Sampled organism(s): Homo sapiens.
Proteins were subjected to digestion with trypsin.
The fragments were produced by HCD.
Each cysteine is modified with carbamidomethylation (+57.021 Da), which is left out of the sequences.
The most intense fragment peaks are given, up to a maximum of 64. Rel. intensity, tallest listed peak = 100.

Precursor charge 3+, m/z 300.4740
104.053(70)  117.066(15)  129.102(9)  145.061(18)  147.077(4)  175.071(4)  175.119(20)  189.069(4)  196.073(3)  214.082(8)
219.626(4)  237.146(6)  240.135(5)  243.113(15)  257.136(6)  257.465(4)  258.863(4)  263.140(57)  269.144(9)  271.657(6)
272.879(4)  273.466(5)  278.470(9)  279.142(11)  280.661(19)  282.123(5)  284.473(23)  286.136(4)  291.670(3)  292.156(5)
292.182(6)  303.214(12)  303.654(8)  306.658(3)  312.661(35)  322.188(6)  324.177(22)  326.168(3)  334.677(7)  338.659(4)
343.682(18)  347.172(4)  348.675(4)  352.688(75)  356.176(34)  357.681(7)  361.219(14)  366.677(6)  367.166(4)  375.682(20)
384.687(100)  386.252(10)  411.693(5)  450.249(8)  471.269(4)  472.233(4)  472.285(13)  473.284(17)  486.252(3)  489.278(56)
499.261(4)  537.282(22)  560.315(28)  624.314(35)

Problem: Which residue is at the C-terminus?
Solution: Arginine, written R.

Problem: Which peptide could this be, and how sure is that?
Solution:
1. MGSSSM(ox)KR	99%

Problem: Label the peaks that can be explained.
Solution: y1 at 175.12, y2 at 303.21, y3 at 450.25, y4 at 537.28, y4 2+ at 269.14, y5 at 624.31, y5 2+ at 312.66, y6 2+ at 356.18, y7 2+ at 384.69, b2 at 189.07, y3-CH4SO at 386.25, y4-CH4SO at 473.28, y4-CH4SO 2+ at 237.15, y5-CH4SO at 560.32, y5-CH4SO 2+ at 280.66, y5-H2O 2+ at 303.65, y6-CH4SO 2+ at 324.18, y6-H2O 2+ at 347.17, y7-CH4SO 2+ at 352.69, y7-H2O 2+ at 375.68, precursor-CH4SO 3+ at 279.14, M immonium at 104.05